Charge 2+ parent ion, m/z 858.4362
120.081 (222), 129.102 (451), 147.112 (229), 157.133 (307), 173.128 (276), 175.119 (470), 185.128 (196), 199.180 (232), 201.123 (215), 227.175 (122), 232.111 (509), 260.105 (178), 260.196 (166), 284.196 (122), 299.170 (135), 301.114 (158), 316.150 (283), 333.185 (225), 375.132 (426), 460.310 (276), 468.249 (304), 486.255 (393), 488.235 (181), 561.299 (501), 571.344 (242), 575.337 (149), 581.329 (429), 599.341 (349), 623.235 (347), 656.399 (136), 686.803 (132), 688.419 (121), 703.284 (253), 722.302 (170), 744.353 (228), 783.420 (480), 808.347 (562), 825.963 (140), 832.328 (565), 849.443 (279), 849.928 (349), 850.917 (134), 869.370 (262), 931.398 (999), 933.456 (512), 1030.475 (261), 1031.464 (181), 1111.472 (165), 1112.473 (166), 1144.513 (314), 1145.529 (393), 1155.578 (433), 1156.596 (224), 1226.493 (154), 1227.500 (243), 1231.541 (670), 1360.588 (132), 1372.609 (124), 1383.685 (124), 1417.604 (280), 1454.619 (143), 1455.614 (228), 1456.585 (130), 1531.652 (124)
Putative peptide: IGIMRPDGSIDVESAR
ID confidence: high
Modifications: none; Monoisotopic mass: 1714.8672 Da; Matched intensity: 27%; Cleavages seen: 6 of 15; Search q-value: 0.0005; Protein match: Putative odorant binding protein 26 (OBP26, G8B1N1); Taxon: Nasonia vitripennis
Annotated peaks: y1 at 175.119, b3 at 284.196, internal-SID at 316.150, y3 at 333.185, y5 at 561.299, b5 at 571.344, b7 at 783.420, precursor-H2O 2+ at 849.443, precursor-NH3 2+ at 849.928, y9 at 933.456, y10-H2O at 1030.475, y10-NH3 at 1031.464, y11 at 1145.529, b11 at 1155.578, b13 at 1383.685

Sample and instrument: Sample organism: Nasonia vitripennis. The proteins underwent trypsin digestion. Mass spectrometer: Q Exactive HF.